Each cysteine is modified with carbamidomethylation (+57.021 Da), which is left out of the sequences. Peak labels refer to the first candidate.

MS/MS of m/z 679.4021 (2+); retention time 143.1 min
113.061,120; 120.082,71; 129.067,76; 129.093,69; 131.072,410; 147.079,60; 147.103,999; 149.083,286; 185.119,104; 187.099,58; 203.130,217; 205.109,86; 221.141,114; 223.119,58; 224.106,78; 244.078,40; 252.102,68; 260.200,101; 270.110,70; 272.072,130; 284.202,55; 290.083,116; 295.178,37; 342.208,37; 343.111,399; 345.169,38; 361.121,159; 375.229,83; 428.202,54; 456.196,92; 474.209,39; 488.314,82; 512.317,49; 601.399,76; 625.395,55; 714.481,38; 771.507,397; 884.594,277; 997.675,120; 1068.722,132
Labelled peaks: [(260.20, "y2+ +LK"), (375.23, "y3+ +D"), (488.31, "y4+ +L"), (601.40, "y5+ +L"), (714.48, "y6+ +L"), (771.51, "y7+ +G"), (884.59, "y8+ +L"), (997.68, "y9+ +L"), (1068.72, "y10+ +A"), (290.08, "b2+ +EC"), (361.12, "b3+ +A"), (474.21, "b4+ +L"), (272.07, "b2-H2O+"), (343.11, "b3-H2O+"), (456.20, "b4-H2O+"), (284.20, "int(LLG)"), (342.21, "int(LLD)")]
Rank 1: ECALLGLLLDLK (confidence 99%)
Modified residues: only the fixed ones | Matched intensity: 42% | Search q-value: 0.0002 | Protein match: Plasma membrane calcium-transporting ATPase 1 (ATP2B1, P20020) | Taxon: Homo sapiens | Observed mass: 1356.790 Da | Residues the ladder does not order: E1-C2, L11-K12

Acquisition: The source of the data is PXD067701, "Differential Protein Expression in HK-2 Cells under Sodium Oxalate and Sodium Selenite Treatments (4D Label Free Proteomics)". Taxon: Homo sapiens. Sample details: strain: HK-2; material: cells. Digest: trypsin. Mass spectrometer: Q Exactive. Fragmentation method: HCD.